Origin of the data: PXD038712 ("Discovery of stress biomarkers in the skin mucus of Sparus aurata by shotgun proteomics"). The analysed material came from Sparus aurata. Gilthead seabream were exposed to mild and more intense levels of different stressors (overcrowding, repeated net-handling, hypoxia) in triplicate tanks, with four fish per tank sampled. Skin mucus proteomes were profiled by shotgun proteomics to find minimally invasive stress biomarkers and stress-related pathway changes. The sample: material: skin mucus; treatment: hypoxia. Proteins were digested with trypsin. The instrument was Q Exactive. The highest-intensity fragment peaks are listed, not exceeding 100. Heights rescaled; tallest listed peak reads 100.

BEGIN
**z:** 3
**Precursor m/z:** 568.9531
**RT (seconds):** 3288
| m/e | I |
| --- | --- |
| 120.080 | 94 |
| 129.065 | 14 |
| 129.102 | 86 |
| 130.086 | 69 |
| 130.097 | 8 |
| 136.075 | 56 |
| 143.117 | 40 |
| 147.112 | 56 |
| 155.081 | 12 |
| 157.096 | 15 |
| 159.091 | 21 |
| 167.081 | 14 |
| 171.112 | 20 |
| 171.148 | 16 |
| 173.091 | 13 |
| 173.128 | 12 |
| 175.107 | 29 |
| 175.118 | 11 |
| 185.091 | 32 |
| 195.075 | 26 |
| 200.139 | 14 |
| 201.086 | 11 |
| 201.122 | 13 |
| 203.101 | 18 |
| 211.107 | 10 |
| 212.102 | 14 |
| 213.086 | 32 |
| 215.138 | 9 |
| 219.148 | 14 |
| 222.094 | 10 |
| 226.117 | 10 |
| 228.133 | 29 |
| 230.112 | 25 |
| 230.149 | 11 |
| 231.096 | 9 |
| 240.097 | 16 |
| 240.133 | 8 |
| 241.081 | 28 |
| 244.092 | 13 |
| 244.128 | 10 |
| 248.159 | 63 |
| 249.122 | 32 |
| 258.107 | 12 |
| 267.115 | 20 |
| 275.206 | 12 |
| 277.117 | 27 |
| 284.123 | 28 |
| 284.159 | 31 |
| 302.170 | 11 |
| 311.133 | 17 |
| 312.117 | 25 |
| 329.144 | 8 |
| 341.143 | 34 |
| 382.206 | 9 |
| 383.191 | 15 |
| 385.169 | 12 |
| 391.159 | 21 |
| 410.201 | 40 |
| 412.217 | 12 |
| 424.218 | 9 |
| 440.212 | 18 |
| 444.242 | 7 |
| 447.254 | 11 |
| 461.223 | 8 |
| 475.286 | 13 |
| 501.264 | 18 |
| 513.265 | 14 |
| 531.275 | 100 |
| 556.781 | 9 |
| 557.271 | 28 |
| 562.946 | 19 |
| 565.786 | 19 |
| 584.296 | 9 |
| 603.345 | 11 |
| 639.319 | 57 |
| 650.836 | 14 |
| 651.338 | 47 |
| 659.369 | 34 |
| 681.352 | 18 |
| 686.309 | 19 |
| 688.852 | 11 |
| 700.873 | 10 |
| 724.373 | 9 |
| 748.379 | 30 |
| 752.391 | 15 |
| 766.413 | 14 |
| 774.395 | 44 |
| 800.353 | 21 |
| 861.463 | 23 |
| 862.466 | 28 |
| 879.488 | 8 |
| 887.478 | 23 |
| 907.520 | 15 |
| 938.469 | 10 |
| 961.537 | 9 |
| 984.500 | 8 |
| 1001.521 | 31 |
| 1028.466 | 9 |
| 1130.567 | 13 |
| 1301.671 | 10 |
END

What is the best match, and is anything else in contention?
  QEAVFENLDKPGETK	99%

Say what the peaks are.
120.08,imm F
129.10,y1-H2O+
130.09,y1-NH3+
143.12,int(AV-CO)
147.11,y1+
155.08,int(PG)
171.11,int(AV)
173.09,int(EA-CO)
200.14,int(NL-CO)
201.09,int(EA)
203.10,int(ET-CO)
213.09,int(ET-H2O)
228.13,int(NL)
230.11,a2+
230.15,y2-H2O+
231.10,int(ET)
240.10,b2-H2O+
241.08,b2-NH3+
244.09,int(EN)
244.13,int(DK)
248.16,y2+
249.12,int(FE-CO)
258.11,b2+
277.12,int(FE)
284.12,int(PGE)
311.13,b3-H2O+
312.12,b3-NH3+
329.14,b3+
385.17,int(PGET)
391.16,int(FEN)
410.20,b4-H2O+
412.22,int(KPGE)
444.24,y8++
501.26,y9++
513.27,y5-H2O+
531.28,y5+
556.78,y10-H2O++
557.27,b5-H2O+
562.95,prec-H2O+++
565.79,y10++
639.32,y11++
659.37,y6+
686.31,b6-H2O+
688.85,y12++
724.37,y13++
774.40,y7+
800.35,b7-H2O+
887.48,y8+
984.50,y9-NH3+
1001.52,y9+
1028.47,b9-H2O+
1130.57,y10+